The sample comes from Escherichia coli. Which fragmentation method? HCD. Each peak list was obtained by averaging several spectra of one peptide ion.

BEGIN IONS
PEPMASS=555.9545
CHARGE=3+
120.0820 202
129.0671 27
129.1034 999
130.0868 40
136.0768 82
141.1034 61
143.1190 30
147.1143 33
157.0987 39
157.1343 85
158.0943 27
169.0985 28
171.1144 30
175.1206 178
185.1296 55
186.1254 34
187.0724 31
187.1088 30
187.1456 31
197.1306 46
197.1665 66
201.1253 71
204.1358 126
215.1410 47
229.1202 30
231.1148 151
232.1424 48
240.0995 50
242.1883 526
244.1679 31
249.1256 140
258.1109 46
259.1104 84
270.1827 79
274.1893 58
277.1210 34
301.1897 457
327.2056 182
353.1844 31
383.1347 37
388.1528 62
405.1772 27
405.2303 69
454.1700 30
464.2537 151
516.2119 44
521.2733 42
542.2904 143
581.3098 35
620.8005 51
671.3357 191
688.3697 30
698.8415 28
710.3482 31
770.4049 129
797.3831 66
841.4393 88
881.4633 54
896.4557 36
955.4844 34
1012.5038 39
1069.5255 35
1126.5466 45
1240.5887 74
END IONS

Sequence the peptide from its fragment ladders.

Precursor m/z 555.9545 at 3+ works out to 1664.842 Da neutral mass.

y ladder as read from the C-terminus, with water plus a proton (19.018) as the base:
y1 175.1206: +156.1028 = R
y2 274.1893: +99.0687 = V
y3 405.2303: +131.0410 = M
y4 542.2904: +137.0601 = H
y5 671.3357: +129.0453 = E
y6 770.4049: +99.0692 = V
y7 841.4393: +71.0344 = A
y8 955.4844: +114.0451 = N
y9 1012.5038: +57.0194 = G
y10 1069.5255: +57.0217 = G
y11 1126.5466: +57.0211 = G
y? 1240.5887: +114.0421 = tentatively N, or G + G
The whole peptide (MH+) lies 425.26 above the last y ion, matching a gap (residues unknown)

Start at 1.007 (a proton) and follow the b series from the N-terminus:
b? 157.0987: +156.0914 = possibly R, or G + V
b? 270.1827: +113.0840 = L/I
b? 327.2056: +57.0229 = G
b? 896.4557: +569.2501 = a gap (residues unknown)

Given the precursor mass, the b ion at 327.2056 and the y ion at 1240.5887 break bonds that are 99.06 apart: V

That gives <gap 156.0914>LGV<gap 114.0421>GGGNAVEHMVR; these steps do not settle the rest. Each L may be isoleucine.

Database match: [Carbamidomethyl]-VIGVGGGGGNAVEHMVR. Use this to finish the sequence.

[Carbamidomethyl]-V accounts for the 156.0914 gap (calc. 156.090).
GG accounts for the 114.0421 gap (calc. 114.043).
The peptide's calculated mass is 1664.842 Da.

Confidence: 0.99
Explained peaks: 175.1206 is y1; 274.1893 is y2; 405.2303 is y3; 542.2904 is y4; 671.3357 is y5; 770.4049 is y6; 841.4393 is y7; 955.4844 is y8; 1012.5038 is y9; 1069.5255 is y10; 1126.5466 is y11; 1240.5887 is y13; 620.8005 is y13^2+; 698.8415 is y15^2+; 157.0987 is b1; 270.1827 is b2; 327.2056 is b3; 896.4557 is b11; 158.0943 is y1-NH3; 129.1034 is a1; 242.1883 is a2; 143.1190 is IG-CO internal; 171.1144 is IG internal; 201.1253 is VE-CO internal; 229.1202 is VE internal; 231.1148 is MV internal